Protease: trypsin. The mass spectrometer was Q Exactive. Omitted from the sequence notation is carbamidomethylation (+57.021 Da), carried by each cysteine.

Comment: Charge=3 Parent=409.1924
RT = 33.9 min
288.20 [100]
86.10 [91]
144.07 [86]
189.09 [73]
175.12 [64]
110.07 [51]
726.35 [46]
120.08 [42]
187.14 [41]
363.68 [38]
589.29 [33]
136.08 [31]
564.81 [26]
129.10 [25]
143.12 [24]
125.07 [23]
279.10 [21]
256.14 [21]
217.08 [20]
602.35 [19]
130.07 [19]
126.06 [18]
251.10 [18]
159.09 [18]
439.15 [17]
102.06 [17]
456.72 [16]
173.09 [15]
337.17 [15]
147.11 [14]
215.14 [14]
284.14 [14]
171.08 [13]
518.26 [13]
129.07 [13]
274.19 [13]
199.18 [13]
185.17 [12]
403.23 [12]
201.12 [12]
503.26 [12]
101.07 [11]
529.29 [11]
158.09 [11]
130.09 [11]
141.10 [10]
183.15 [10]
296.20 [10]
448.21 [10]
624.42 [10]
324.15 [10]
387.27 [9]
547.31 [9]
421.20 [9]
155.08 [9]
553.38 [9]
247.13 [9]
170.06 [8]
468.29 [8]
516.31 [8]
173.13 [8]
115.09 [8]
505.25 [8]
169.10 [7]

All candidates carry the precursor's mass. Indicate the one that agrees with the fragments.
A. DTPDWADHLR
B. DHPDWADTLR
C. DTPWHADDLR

Option C. Number of matched b and y ions: 5 for A, 2 for B and 10 for C.

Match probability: 99%
Explained peaks: [(86.10, "L/I immonium"), (110.07, "H immonium"), (158.09, "y1-NH3"), (159.09, "W immonium"), (175.12, "y1"), (189.09, "a2"), (217.08, "b2"), (256.14, "internal PW-CO"), (284.14, "internal PW"), (288.20, "y2"), (324.15, "internal WH"), (337.17, "y8^3+"), (363.68, "y6^2+"), (403.23, "y3"), (421.20, "internal PWH"), (439.15, "internal HADD"), (448.21, "y7-NH3^2+"), (456.72, "y7^2+"), (505.25, "y8^2+"), (518.26, "y4"), (589.29, "y5"), (726.35, "y6")]